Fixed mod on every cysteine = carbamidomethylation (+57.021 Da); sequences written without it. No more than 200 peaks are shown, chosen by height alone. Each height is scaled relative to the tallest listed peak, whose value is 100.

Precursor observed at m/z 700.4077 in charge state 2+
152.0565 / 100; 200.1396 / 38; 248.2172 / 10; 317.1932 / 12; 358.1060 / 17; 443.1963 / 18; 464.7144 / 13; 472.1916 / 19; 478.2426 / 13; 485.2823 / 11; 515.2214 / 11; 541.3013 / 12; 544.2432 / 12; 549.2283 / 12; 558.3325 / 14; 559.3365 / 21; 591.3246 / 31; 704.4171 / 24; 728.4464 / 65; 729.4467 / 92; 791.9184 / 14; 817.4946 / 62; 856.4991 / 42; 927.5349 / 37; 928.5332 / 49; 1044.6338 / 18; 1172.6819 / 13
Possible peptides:
* NLQNLLILTAMR (confidence 0.99)
PTMs: none
Theoretical neutral mass: 1398.8017 Da
Precursor mass error: -0.6 ppm
Intensity explained: 26%
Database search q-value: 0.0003
Species: Caenorhabditis elegans
Measured neutral mass: 1398.801 Da
Peak annotations: 200.14 is a_2, 478.24 is y_4, 591.32 is y_5, 704.42 is y_6, 817.49 is y_7, 1044.63 is y_9, 1172.68 is y_10

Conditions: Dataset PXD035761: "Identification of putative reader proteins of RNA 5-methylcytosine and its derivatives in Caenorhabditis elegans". Material from Caenorhabditis elegans was analysed. Sample conditions: material: whole worm lysate, RNA bait pulldown; time: gravid adult; medium: NGM plates with E. coli HB101. enzyme=trypsin. The peptides were measured on Q Exactive. Peaks come from MaxQuant's processed lists, in which most multiply charged fragments are given as 1+.